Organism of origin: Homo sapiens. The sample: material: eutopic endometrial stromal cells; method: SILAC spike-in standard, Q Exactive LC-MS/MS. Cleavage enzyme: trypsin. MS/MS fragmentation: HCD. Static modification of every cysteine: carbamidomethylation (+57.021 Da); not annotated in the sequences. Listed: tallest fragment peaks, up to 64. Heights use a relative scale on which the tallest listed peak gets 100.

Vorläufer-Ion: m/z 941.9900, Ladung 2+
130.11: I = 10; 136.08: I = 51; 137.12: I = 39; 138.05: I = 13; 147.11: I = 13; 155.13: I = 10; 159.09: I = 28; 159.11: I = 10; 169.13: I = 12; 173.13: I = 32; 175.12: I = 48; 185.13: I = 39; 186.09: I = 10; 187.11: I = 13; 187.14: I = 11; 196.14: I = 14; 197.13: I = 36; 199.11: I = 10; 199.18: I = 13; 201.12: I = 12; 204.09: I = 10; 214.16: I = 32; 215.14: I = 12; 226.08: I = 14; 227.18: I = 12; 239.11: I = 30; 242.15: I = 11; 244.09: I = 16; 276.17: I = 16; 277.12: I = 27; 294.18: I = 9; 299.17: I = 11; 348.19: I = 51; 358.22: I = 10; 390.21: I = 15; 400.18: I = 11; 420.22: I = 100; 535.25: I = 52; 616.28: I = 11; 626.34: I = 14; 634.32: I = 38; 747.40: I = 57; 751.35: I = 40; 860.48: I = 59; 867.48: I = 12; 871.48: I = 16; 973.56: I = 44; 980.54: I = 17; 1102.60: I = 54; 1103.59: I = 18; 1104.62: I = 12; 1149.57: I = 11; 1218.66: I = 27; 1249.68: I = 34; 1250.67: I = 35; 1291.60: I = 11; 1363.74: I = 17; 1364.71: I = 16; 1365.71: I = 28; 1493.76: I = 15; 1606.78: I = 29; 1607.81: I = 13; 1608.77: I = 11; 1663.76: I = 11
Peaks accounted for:
m/z 175.12: y1 +R
m/z 420.22: y4 +TSG
m/z 535.25: y5 +D
m/z 634.32: y6 +V
m/z 747.40: y7 +I
m/z 860.48: y8 +I
m/z 973.56: y9 +I
m/z 1102.60: y10 +E
m/z 1249.68: y11 +F
m/z 276.17: b2 +FK
m/z 390.21: b3 +N
m/z 1250.67: y11 13C
Call: FKNENFEIIIVDTSGR via the M+1 peak
Certainty: 0.70
Alternative assignments: FKNEN[+0.9840]FEIIIVDTSGR - 0.15
A deamidated peptide is hard to tell from a heavier isotope of the unmodified one.